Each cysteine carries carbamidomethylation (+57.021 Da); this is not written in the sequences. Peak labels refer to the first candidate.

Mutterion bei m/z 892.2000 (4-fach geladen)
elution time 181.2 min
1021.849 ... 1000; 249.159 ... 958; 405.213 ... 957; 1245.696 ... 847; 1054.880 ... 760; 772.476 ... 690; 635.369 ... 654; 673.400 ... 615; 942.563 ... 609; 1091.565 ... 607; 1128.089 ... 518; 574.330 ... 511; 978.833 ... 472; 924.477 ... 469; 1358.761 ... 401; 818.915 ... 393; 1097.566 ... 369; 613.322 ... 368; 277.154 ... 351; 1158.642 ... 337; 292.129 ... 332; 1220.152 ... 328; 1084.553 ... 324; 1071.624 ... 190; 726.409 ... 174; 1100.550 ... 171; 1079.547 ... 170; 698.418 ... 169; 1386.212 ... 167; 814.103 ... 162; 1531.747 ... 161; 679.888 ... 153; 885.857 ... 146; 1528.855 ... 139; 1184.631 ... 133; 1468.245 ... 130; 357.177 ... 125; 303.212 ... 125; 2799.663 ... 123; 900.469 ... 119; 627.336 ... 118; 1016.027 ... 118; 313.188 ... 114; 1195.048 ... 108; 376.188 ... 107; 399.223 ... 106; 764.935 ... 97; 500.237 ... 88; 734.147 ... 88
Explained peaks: 303.212 (y2 +RK) | 574.330 (y5 +AAE) | 673.400 (y6 +V) | 772.476 (y7 +V) | 942.563 (y9 +GI) | 1071.624 (y10 +E) | 1158.642 (y11 +S) | 1245.696 (y12 +S) | 1358.761 (y13 +L) | 679.888 (y13++) | 1528.855 (y15 +GI) | 764.935 (y15++) | 1128.089 (y22++) | 1184.631 (y23++ +I) | 1220.152 (y24++ +A) | 900.469 (y26+++ +ME) | 1531.747 (y29++ +EYA) | 277.154 (b2 +LY) | 405.213 (b3 +Q) | 249.159 (a2) | 292.129 (int(YQ)) | 357.177 (int(QVE)) | 399.223 (int(EGIV))
Plausible peptides: {"LYQVEYAMEAISHAGTCLGILSSEGIVVAAERK": "90%"}
Mods: only the fixed ones
Calculated mass: 3564.7956 Da
Bond coverage: 17 of 32
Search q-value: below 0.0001
Source protein: Proteasome subunit alpha type-4 (pas-3, Q9N599)
Residues: 18-50
Organism: Caenorhabditis elegans
Neutral mass: 3564.771 Da
Order taken from the database: L1-Y2, E5-A7, M8-E9, S12-L18, G19-I20, G25-I26, A29-E31, R32-K33

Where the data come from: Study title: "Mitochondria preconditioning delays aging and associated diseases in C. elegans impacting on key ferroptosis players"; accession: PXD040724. Sample from Caenorhabditis elegans. Sample conditions: material: whole worms; extract: tryptic digest of worm lysate. Protease for the digest: trypsin. Acquisition instrument: Q Exactive.